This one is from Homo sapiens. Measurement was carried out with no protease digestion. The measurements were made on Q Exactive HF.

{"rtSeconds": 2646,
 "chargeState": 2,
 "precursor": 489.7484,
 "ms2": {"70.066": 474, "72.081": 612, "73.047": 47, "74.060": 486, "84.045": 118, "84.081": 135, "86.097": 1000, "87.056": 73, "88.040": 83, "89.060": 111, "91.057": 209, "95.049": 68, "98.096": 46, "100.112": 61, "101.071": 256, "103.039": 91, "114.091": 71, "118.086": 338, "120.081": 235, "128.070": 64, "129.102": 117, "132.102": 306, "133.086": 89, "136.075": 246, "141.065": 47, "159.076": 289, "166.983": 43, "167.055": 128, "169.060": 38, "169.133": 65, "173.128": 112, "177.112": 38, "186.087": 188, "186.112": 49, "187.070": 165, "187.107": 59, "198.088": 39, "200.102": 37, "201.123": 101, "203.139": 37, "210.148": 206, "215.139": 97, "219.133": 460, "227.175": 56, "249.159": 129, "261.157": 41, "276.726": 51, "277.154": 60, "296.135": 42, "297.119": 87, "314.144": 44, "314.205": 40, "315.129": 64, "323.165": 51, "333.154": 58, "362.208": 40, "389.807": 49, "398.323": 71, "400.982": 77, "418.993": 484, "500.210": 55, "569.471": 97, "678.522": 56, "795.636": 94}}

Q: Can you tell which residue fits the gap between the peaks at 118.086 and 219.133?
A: Gap 101.047: threonine (T), residue mass 101.048.

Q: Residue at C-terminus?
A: Residue: valine (V).

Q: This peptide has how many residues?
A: It contains 9 residues.

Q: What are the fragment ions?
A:
118.09	y1
219.13	y2
187.07	b2
315.13	b3
500.21	b5
201.12	y2-H2O
314.21	y3-H2O
169.06	b2-H2O
297.12	b3-H2O
88.04	a1
159.08	a2
314.14	internal QGQ
333.15	internal GQF
362.21	internal FLT
72.08	V immonium
74.06	T immonium
84.05	Q-NH3 immonium
86.10	L/I immonium
101.07	Q immonium
120.08	F immonium

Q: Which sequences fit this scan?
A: {"DAQGQFLTV": "98%"}

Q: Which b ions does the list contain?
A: b2, b3 and b5.

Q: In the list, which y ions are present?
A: y1 and y2.